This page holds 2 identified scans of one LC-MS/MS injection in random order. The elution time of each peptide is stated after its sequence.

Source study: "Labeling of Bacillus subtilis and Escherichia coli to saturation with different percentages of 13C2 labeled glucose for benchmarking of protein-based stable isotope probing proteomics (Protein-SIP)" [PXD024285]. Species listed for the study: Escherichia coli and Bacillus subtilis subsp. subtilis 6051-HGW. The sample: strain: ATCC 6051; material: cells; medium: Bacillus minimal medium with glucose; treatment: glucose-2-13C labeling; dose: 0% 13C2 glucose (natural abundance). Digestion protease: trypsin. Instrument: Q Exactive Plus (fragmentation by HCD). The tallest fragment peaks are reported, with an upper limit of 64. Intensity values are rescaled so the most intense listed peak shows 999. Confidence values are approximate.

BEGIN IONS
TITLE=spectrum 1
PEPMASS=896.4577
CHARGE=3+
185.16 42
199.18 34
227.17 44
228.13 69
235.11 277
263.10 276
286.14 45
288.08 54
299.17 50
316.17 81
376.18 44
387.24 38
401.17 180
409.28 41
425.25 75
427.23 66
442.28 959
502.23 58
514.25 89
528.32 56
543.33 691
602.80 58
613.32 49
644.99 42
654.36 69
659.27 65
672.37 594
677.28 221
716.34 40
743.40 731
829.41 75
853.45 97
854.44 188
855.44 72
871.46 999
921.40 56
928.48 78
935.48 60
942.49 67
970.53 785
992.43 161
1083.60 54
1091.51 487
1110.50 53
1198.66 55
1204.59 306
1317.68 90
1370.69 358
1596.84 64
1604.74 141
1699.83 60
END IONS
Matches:
- N[Deamidated]FIGDEPFAVLLGDDIVQAETPGLR, 98%
Interpreted peaks:
ion	m/z
y4+	442.28
y5+	543.33
y6+	672.37
y7+	743.40
y8+	871.46
y9+	970.53
y10+	1083.60
y11+	1198.66
y13+	1370.69
y15+	1596.84
b2+	263.10
b3+	376.18
b6+	677.28
b8+	921.40
b9+	992.43
b10+	1091.51
b11+	1204.59
b12+	1317.68
b15+	1604.74
y4-NH3+	425.25
y6-H2O+	654.36
y8-H2O+	853.45
y8-NH3+	854.44
y8-H2O++	427.23
b6-H2O+	659.27
b16-H2O+	1699.83
a2+	235.11
int. VQ	228.13
int. IGD	286.14
int. GDD	288.08
int. VQA	299.17
int. PFA	316.17
int. LGDD	401.17
int. PFAVL	528.32
Recorded at 126.2 min

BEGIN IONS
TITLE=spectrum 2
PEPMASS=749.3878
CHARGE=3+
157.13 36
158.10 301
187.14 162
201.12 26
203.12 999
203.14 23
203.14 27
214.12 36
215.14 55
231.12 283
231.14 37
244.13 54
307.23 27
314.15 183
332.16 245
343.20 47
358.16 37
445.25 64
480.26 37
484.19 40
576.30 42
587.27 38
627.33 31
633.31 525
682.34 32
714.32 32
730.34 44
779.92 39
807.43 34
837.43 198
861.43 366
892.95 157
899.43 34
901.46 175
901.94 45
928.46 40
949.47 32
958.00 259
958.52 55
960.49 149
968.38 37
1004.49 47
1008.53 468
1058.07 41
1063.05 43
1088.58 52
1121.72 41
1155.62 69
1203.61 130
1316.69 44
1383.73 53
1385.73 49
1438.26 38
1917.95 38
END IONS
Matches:
- MVTLQDELLDKVIN[Deamidated]GMGVGGR, 95%
Interpreted peaks:
ion	m/z
y6+	576.30
y7+	633.31
y9+	861.43
y10+	960.49
y11+	1088.58
y12+	1203.61
y13+	1316.69
y15++	779.92
y16++	837.43
y18++	958.00
y19++	1008.53
y20++	1058.07
b2+	231.12
b3+	332.16
b4+	445.25
b12+	1385.73
b14++	807.43
b16++	901.46
b3-H2O+	314.15
b16-NH3++	892.95
a2+	203.12
int. TL-CO	187.14
int. VT	201.12
int. GVG	214.12
int. TL	215.14
int. DK	244.13
int. TLQ	343.20
Recorded at 100.3 min